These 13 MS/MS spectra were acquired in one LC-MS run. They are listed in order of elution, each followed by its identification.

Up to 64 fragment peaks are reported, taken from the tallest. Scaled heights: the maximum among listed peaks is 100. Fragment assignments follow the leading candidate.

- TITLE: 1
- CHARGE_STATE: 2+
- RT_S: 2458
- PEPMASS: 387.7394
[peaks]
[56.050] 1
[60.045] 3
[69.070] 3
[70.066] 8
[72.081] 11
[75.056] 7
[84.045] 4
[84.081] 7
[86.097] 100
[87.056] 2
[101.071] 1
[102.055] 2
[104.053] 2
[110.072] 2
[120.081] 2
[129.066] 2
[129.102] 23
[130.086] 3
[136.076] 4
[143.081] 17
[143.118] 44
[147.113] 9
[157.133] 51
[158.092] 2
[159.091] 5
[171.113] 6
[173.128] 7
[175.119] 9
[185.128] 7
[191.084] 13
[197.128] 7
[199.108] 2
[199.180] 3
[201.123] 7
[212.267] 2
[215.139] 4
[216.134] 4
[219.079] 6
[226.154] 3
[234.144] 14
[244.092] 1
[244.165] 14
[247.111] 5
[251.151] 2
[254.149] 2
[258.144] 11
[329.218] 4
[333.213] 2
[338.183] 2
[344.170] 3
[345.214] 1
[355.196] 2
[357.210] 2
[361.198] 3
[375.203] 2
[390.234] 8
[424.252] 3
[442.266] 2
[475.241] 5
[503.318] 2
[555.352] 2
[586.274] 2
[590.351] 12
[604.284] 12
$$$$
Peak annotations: y1 = 147.113; y2 = 234.144; y3 = 333.213; y4 = 390.234; y5 = 503.318; y6 = 590.351; b2 = 185.128; b5 = 442.266; y1-H2O = 129.102; y1-NH3 = 130.086; y2-H2O = 216.134; b3-H2O = 254.149; b5-H2O = 424.252; a2 = 157.133; a3 = 244.165; LG-CO internal = 143.118; LG internal = 171.113; IS-CO internal = 173.128; IS internal = 201.123; SLG internal = 258.144; SLGV internal = 357.210; immonium S = 60.045; immonium V = 72.081; immonium K-NH3 = 84.081; immonium L/I = 86.097
ID: AISLGVSK
Reliability: 0.99
Formula: C34H63N9O11
Explained intensity: 69%
Measured neutral mass: 773.464 Da

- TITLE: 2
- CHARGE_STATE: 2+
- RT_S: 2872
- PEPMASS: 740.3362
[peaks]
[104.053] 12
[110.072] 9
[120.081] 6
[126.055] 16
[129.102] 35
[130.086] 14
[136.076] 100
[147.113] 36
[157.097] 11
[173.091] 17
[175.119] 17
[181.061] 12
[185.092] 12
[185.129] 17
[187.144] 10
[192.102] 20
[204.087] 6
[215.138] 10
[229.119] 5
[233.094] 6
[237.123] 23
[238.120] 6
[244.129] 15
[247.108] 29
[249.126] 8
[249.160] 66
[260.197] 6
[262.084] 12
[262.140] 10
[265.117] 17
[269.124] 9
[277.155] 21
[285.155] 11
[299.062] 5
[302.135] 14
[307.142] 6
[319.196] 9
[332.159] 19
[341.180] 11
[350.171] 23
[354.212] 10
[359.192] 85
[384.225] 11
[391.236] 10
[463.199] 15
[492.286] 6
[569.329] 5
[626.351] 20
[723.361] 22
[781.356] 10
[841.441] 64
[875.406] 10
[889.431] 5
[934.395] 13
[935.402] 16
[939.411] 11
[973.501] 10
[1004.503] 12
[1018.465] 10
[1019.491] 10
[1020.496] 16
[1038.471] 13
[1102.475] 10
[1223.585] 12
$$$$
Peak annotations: y1 = 147.113; y2 = 262.140; y8 = 889.431; y9 = 1018.465; b2 = 262.084; y1-H2O = 129.102; y1-NH3 = 130.086; y2-H2O = 244.129; immonium M = 104.053
ID: NM(ox)SIEAQAEEVDK
Reliability: 0.90
Formula: C59H98N16O26S
Explained intensity: 14%
Measured neutral mass: 1478.658 Da

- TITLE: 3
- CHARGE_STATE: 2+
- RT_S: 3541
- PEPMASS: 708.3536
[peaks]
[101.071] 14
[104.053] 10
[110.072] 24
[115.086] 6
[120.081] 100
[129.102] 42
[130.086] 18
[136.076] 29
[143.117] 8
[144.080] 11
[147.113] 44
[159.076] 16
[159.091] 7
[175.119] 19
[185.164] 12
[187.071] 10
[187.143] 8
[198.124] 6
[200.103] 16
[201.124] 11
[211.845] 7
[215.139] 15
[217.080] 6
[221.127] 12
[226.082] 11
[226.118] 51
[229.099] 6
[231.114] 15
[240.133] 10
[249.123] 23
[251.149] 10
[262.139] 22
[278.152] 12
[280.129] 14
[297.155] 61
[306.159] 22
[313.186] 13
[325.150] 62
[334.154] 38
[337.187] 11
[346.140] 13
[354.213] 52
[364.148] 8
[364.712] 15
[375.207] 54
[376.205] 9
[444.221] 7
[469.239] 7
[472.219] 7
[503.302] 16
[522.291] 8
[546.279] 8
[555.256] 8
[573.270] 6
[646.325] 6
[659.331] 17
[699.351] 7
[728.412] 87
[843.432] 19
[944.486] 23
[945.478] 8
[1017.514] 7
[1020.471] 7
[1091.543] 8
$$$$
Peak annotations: y1 = 147.113; y2 = 278.152; y3 = 375.207; y4 = 503.302; y6 = 728.412; y6(2+) = 364.712; y7 = 843.432; y8 = 944.486; y9 = 1091.543; y9(2+) = 546.279; b2 = 226.082; b3 = 325.150; b4 = 472.219; b5 = 573.270; y1-H2O = 129.102; y1-NH3 = 130.086; b5-H2O = 555.256; a3 = 297.155; a4 = 444.221; precursor-H2O(2+) = 699.351; PQ-CO internal = 198.124; TD internal = 217.080; FT-CO internal = 221.127; PQ internal = 226.118; PM internal = 229.099; FT-H2O internal = 231.114; FT internal = 249.123; FTD-H2O internal = 346.140; PQK internal = 354.213; FTD internal = 364.148; DPQK internal = 469.239; immonium Q = 101.071; immonium M = 104.053; immonium F = 120.081
ID: (pyro)-QNVFTDPQKPMK
Reliability: 0.99
Formula: C63H98N16O19S
Explained intensity: 68%
Measured neutral mass: 1414.693 Da

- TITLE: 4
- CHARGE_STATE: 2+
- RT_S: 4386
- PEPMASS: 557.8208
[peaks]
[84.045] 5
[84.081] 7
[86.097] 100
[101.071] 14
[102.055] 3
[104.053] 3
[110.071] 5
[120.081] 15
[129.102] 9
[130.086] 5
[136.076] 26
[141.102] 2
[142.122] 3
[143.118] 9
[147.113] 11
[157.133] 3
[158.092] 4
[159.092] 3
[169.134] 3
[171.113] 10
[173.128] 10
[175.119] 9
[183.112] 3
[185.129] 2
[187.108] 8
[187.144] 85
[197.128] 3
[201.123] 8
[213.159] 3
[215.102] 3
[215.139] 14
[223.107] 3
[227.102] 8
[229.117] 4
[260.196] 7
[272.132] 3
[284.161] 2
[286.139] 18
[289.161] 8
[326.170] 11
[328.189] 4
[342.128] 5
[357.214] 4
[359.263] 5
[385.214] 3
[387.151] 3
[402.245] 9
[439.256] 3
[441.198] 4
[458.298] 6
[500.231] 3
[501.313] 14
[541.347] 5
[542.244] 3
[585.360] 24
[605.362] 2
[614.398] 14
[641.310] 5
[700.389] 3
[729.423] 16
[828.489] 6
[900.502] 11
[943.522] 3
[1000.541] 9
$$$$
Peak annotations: y1 = 147.113; y2 = 260.196; y3 = 359.263; y5 = 585.360; y6 = 700.389; y8 = 900.502; b2 = 215.139; y1-H2O = 129.102; y1-NH3 = 130.086; b2-H2O = 197.128; b3-H2O = 284.161; a2 = 187.144; IS-CO internal = 173.128; IS-H2O internal = 183.112; IS internal = 201.123; VI internal = 213.159; PE internal = 227.102; ID internal = 229.117; IDP internal = 326.170; DPE internal = 342.128; PEVI internal = 439.256; DPEV internal = 441.198; immonium E-H2O = 84.045; immonium K-NH3 = 84.081; immonium L/I = 86.097; immonium E = 102.055
ID: TISIDPEVIK
Reliability: 0.95
Formula: C50H87N11O17
Explained intensity: 57%
Measured neutral mass: 1113.627 Da
Probably co-isolated: IGDVDIVIGGR, charge 2, m/z 557.32; its peaks: b2 = 171.113; y1 = 175.119; b3 = 286.139; y3 = 289.161; y4 = 402.245; b5 = 500.231; y5 = 501.313; y6 = 614.398; y7 = 729.423; y8 = 828.489; y9 = 943.522; y10 = 1000.541

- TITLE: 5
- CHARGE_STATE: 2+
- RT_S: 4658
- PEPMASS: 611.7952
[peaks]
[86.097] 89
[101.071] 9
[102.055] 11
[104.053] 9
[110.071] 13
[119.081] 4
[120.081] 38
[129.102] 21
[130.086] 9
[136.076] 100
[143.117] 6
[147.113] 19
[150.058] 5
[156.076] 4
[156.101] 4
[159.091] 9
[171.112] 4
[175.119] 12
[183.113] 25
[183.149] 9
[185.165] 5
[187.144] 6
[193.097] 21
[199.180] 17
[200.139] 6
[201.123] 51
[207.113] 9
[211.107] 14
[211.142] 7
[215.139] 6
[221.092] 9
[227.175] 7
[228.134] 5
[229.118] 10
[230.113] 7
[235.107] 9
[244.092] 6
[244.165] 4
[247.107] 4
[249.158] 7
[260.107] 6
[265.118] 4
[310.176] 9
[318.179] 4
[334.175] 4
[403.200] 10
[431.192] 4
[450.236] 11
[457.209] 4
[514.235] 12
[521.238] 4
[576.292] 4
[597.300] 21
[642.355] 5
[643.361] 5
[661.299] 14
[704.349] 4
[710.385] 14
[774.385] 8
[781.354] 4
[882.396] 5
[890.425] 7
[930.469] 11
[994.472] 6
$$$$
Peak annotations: y1 = 147.113; y2 = 310.176; y3 = 457.209; y4 = 514.235; y5 = 661.299; y6 = 774.385; y8 = 994.472; b2 = 229.118; y1-H2O = 129.102; y1-NH3 = 130.086; y4-CH4SO = 450.236; y5-CH4SO = 597.300; y6-CH4SO = 710.385; y8-CH4SO = 930.469; b2-H2O = 211.107; b4-H2O = 431.192; a1 = 102.055; a2 = 201.123; GY-CO internal = 193.097; GY internal = 221.092; LFG internal = 318.179; GYL internal = 334.175; immonium L/I = 86.097; immonium M = 104.053; immonium F = 120.081; immonium Y = 136.076
ID: EVGYLFGM(ox)YK
Reliability: 0.99
Formula: C58H83N11O16S
Explained intensity: 66%
Measured neutral mass: 1221.576 Da

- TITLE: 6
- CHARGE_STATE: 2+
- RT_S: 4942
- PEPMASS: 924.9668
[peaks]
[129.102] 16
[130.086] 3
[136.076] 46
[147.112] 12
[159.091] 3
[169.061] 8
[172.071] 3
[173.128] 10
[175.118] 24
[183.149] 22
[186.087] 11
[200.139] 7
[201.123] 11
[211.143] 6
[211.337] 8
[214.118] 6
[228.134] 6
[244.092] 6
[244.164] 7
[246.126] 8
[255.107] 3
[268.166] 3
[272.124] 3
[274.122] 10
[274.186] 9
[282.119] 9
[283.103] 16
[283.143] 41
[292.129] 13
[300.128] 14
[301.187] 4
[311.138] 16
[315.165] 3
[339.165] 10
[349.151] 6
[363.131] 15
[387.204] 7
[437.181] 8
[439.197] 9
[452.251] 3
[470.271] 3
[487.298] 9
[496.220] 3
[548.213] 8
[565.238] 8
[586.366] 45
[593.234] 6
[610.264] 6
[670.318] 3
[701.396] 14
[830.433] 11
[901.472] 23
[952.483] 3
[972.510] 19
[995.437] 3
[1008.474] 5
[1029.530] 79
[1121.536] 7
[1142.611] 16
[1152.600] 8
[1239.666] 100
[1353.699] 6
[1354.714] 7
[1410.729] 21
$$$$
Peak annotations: y1 = 175.118; y2 = 274.186; y4 = 487.298; y5 = 586.366; y6 = 701.396; y7 = 830.433; y8 = 901.472; y9 = 972.510; y10 = 1029.530; y11 = 1142.611; y12 = 1239.666; y13 = 1353.699; y14 = 1410.729; b2 = 311.138; b3 = 439.197; b4 = 496.220; b5 = 610.264; y4-NH3 = 470.271; b5-NH3 = 593.234; a2 = 283.143; GN internal = 172.071; PI-CO internal = 183.149; QG internal = 186.087; PI internal = 211.143; VN internal = 214.118; PIG internal = 268.166; AAE internal = 272.124; YQ internal = 292.129; QGN internal = 300.128; YQG internal = 349.151; immonium Y = 136.076; y13+i = 1354.714
ID: FYQGNPIGAAEDVNVVR
Reliability: 0.99
Formula: C82H125N23O26
Explained intensity: 72%
Measured neutral mass: 1847.919 Da

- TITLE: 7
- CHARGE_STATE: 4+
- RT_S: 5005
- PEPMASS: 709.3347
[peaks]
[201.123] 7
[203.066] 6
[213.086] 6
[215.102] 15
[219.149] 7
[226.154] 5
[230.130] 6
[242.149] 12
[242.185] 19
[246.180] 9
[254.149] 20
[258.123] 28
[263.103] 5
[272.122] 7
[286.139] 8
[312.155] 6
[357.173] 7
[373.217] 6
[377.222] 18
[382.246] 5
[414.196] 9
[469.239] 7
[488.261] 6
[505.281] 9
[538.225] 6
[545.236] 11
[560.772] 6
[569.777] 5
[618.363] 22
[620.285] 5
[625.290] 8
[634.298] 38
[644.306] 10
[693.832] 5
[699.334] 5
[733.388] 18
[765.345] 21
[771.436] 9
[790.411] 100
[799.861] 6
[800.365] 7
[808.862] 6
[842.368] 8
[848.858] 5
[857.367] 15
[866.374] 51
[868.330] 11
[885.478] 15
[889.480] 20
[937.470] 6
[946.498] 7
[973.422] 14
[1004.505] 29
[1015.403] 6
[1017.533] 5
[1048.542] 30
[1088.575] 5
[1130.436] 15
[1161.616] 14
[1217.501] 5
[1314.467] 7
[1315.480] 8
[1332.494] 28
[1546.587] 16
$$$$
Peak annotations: y2 = 246.180; y3 = 377.222; y4 = 505.281; y5 = 618.363; y6 = 733.388; y7 = 790.411; y8 = 889.480; y9 = 1004.505; b9 = 937.470; b9(2+) = 469.239; b11(2+) = 569.777; b12(2+) = 634.298; b14(2+) = 765.345; b15(2+) = 808.862; b16(2+) = 866.374; b18(2+) = 973.422; b3-H2O = 254.149; b4-H2O = 382.246; b11-H2O(2+) = 560.772; b12-H2O(2+) = 625.290; b15-H2O(2+) = 799.861; b16-H2O(2+) = 857.367; DS internal = 203.066; PD internal = 213.086; DV internal = 215.102; KP internal = 226.154; LQ internal = 242.149; LK internal = 242.185; FD internal = 263.103; DVG internal = 272.122; GDL internal = 286.139; DLQ internal = 357.173; GDLQ internal = 414.196; PDSTH internal = 538.225; b15-H2O(2+)+i = 800.365
ID: GTLKPDSTHSNEFDSDVDVGDLQMVK
Reliability: 0.99
Formula: C119H188N32O46S
Explained intensity: 65%
Measured neutral mass: 2833.310 Da

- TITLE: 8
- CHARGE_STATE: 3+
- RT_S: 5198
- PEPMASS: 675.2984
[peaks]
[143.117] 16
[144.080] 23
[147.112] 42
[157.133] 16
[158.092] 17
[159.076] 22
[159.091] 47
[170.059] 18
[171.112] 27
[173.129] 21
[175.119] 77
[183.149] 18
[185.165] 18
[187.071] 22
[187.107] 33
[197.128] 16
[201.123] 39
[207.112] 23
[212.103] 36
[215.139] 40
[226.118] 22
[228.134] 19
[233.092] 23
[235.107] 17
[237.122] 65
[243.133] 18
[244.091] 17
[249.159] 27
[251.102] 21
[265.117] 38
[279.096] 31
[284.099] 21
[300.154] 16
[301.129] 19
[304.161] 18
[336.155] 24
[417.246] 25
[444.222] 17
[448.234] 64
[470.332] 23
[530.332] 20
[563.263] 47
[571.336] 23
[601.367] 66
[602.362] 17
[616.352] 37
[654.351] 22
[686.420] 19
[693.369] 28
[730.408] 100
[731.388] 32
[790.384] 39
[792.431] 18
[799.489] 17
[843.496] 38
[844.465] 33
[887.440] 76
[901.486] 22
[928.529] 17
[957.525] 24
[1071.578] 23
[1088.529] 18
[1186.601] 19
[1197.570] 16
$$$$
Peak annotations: y1 = 175.119; y4 = 448.234; y5 = 563.263; y7 = 790.384; y8 = 887.440; y8(2+) = 444.222; b2 = 301.129; y1-NH3 = 158.092; b2-NH3 = 284.099; LDA internal = 300.154; immonium W = 159.091
ID: WNYDQDVDTPNLDAMAR
Reliability: 0.90
Formula: C86H126N24O31S
Explained intensity: 24%
Measured neutral mass: 2022.873 Da
Probably co-isolated: YDNNLEALIER, charge 2, m/z 675.34; its peaks: b2 = 279.096; y2 = 304.161; y3 = 417.246; y4 = 530.332; y5 = 601.367; y6 = 730.408; y7 = 843.496; y9 = 1071.578; y10 = 1186.601

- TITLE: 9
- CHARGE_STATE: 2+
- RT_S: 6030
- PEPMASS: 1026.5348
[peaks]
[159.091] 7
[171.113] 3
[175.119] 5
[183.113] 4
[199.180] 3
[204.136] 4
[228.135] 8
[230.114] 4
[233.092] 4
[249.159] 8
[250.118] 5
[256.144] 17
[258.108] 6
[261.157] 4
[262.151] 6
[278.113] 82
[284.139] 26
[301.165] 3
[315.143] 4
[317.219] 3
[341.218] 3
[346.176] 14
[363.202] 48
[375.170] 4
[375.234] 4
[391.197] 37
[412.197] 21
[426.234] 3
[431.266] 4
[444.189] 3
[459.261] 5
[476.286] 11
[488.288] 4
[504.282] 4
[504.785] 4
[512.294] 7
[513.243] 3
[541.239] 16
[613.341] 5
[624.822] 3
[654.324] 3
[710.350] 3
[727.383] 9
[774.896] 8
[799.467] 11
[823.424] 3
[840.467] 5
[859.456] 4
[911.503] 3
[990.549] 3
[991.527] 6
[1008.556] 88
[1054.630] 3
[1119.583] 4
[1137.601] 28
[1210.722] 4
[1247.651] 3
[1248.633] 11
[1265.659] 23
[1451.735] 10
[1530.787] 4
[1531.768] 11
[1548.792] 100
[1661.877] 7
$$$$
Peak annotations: y1 = 175.119; y2 = 262.151; y3 = 375.234; y4 = 512.294; y5 = 613.341; y6 = 727.383; y7 = 840.467; y8 = 911.503; y9 = 1008.556; y9(2+) = 504.785; y10 = 1137.601; y11 = 1265.659; y12 = 1451.735; y13 = 1548.792; y13(2+) = 774.896; y14 = 1661.877; b3 = 278.113; b4 = 391.197; b5 = 504.282; y6-NH3 = 710.350; y9-H2O = 990.549; y9-NH3 = 991.527; y10-H2O = 1119.583; y11-H2O = 1247.651; y11-NH3 = 1248.633; y11-NH3(2+) = 624.822; y13-H2O = 1530.787; y13-NH3 = 1531.768; a3 = 250.118; a4 = 363.202; a5 = 476.286; LN internal = 228.135; QE-CO internal = 230.114; PW-CO internal = 256.144; QE internal = 258.108; PW internal = 284.139; WQ internal = 315.143; PWQ internal = 412.197; WQE internal = 444.189; PWQE internal = 541.239; immonium W = 159.091
ID: GGYILPWQEPALNTHLSR
Reliability: 0.99
Formula: C94H142N26O26
Explained intensity: 86%
Measured neutral mass: 2051.055 Da

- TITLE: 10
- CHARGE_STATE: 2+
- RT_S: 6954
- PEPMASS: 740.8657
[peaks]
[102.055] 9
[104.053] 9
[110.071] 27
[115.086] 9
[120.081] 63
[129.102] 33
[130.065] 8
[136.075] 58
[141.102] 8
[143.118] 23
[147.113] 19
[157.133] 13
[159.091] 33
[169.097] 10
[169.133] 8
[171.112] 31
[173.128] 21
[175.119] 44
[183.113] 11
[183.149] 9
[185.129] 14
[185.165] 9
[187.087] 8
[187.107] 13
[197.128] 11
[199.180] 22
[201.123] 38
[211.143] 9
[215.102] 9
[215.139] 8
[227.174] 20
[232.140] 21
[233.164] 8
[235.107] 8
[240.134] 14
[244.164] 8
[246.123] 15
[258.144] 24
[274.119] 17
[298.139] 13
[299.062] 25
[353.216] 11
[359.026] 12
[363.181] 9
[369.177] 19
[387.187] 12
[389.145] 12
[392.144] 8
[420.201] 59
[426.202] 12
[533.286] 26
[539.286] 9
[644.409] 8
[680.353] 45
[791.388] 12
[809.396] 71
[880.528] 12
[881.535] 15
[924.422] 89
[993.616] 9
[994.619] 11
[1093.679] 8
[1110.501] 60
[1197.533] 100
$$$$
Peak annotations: y1 = 175.119; y2 = 232.140; y3 = 363.181; y4 = 420.201; y5 = 533.286; y6 = 680.353; y7 = 809.396; y8 = 924.422; y9 = 1110.501; y10 = 1197.533; b2 = 171.112; y7-H2O = 791.388; b4-H2O = 353.216; a2 = 143.118; IS-CO internal = 173.128; IS-H2O internal = 183.113; IS internal = 201.123; GIS-H2O internal = 240.134; SW-CO internal = 246.123; GIS internal = 258.144; SW internal = 274.119; SWD internal = 389.145; DEF internal = 392.144; immonium E = 102.055; immonium M = 104.053; immonium F = 120.081; immonium W = 159.091
ID: LGISWDEFIGMGR
Reliability: 0.99
Formula: C67H101N17O19S
Explained intensity: 63%
Measured neutral mass: 1479.717 Da

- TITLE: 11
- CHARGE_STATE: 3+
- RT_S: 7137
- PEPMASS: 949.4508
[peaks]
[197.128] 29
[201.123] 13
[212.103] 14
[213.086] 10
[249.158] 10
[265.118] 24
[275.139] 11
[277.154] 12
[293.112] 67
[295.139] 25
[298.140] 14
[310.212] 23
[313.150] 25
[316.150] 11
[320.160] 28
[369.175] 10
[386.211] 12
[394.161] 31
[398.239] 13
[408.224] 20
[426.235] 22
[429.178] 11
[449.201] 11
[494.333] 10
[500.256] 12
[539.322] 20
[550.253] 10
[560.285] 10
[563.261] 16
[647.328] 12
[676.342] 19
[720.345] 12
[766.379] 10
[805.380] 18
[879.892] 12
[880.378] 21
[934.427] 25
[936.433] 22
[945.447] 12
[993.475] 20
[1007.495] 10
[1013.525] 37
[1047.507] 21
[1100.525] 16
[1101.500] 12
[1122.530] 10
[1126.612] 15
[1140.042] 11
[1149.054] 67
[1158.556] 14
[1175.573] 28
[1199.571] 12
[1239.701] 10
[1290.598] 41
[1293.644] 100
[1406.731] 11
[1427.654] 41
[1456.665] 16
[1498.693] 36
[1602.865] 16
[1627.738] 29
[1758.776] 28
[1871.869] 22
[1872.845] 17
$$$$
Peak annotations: y4 = 563.261; y5 = 676.342; y6 = 805.380; y7 = 934.427; y8 = 1047.507; y9 = 1175.573; y10 = 1290.598; y11 = 1427.654; y12 = 1498.693; y13 = 1627.738; y14 = 1758.776; y14(2+) = 879.892; y15 = 1871.869; y15(2+) = 936.433; y19(2+) = 1100.525; y20(2+) = 1149.054; y21(2+) = 1199.571; b3 = 320.160; b4 = 449.201; b5 = 550.253; y9-NH3 = 1158.556; y20-H2O(2+) = 1140.042; PGG internal = 212.103; YE-CO internal = 265.118; YE internal = 293.112; TPGG internal = 313.150; YET internal = 394.161; PGGTI internal = 426.235; PGGTIL internal = 539.322
ID: GVYETPGGTILMEAHDQLEELC(cam)LDR
Reliability: 0.99
Formula: C121H192N32O43S2
Explained intensity: 55%
Measured neutral mass: 2845.331 Da

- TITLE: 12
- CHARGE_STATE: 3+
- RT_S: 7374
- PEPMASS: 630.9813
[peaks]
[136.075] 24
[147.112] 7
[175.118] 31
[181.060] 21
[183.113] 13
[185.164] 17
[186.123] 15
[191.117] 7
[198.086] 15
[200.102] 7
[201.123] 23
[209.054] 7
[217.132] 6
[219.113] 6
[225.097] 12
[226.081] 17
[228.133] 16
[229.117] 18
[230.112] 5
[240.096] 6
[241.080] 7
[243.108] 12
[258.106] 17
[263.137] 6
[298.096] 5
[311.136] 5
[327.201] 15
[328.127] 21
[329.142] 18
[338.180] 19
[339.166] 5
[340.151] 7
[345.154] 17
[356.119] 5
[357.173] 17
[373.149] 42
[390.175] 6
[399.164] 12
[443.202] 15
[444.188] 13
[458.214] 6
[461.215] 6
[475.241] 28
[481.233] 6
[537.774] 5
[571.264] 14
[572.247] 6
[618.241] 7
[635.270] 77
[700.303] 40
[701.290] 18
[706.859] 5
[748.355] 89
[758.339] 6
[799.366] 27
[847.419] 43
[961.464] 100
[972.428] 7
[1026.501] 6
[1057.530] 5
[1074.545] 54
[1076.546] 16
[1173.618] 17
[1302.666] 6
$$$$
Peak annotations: y1 = 175.118; y2 = 338.180; y3 = 475.241; y4 = 635.270; y5 = 748.355; y6 = 847.419; y7 = 961.464; y7(2+) = 481.233; y8 = 1074.545; y8(2+) = 537.774; y9 = 1173.618; y10 = 1302.666; b2 = 243.108; b3 = 390.175; b4 = 461.215; y3-NH3 = 458.214; y4-NH3 = 618.241; y8-NH3 = 1057.530; y11-H2O(2+) = 706.859; b2-H2O = 225.097; b2-NH3 = 226.081; b3-NH3 = 373.149; b4-H2O = 443.202; b4-NH3 = 444.188; b5-H2O = 571.264; b5-NH3 = 572.247; b6-H2O = 700.303; b6-NH3 = 701.290; b7-H2O = 799.366; b9-H2O = 1026.501; FA-CO internal = 191.117; AQ internal = 200.102; EV-CO internal = 201.123; FA internal = 219.113; IN internal = 228.133; EV internal = 229.117; QE-CO internal = 230.112; QE-H2O internal = 240.096; QE internal = 258.106; C(cam)H internal = 298.096; AQE-H2O internal = 311.136; VIN internal = 327.201; AQE internal = 329.142; QEV-H2O internal = 339.166; QEV internal = 357.173; immonium Y = 136.075
ID: QNFAQEVINVIC(cam)HYR
Reliability: 0.99
Formula: C83H127N25O24S
Explained intensity: 82%
Measured neutral mass: 1889.922 Da

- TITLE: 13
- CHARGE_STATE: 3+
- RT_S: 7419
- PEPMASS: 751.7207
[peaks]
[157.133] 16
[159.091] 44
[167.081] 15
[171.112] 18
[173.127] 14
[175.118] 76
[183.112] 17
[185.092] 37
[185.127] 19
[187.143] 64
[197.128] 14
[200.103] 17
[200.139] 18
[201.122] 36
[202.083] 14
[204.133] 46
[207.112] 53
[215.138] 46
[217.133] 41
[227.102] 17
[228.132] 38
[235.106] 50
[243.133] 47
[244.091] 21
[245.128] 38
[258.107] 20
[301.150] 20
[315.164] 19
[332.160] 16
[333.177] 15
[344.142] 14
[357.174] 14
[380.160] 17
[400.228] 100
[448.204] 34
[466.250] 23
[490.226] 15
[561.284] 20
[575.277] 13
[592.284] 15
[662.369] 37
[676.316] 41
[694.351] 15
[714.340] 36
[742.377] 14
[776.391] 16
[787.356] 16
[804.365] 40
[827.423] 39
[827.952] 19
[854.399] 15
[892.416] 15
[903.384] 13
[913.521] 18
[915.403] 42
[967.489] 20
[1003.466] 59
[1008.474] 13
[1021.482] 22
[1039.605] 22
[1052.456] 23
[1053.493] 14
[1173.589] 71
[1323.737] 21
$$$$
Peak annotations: y2 = 204.133; y3 = 333.177; y4 = 448.204; y5 = 561.284; y6 = 676.316; y7 = 804.365; y9 = 1003.466; y11 = 1173.589; b2 = 235.106; b8 = 854.399; b9 = 967.489; y3-H2O = 315.164; y7-NH3 = 787.356; y8-NH3 = 915.403; b3-H2O = 380.160; a2 = 207.112; DLD internal = 344.142; QDL internal = 357.174
ID: FSYASALNLLGLAQQDLDEGK
Reliability: 0.99
Formula: C100H157N25O34
Explained intensity: 32%
Measured neutral mass: 2252.140 Da

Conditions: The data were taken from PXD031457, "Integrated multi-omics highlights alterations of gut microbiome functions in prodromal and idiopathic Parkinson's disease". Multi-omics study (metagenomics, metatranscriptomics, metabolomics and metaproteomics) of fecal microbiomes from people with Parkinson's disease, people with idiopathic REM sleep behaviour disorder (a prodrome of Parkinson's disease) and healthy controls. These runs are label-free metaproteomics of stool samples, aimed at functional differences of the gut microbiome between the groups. Fecal proteins reduced (DTT), alkylated (iodoacetamide), SP3 bead clean-up, trypsin digestion, two peptide elution fractions; nanoLC on Acclaim PepMap C18 coupled via TriVersa NanoMate to Q Exactive HF, full MS 350-1550 m/z at 120,000 resolution, label-free. Sample details: organism: human gut metagenome; material: feces. Cleavage enzyme: trypsin. Instrument: Q Exactive HF.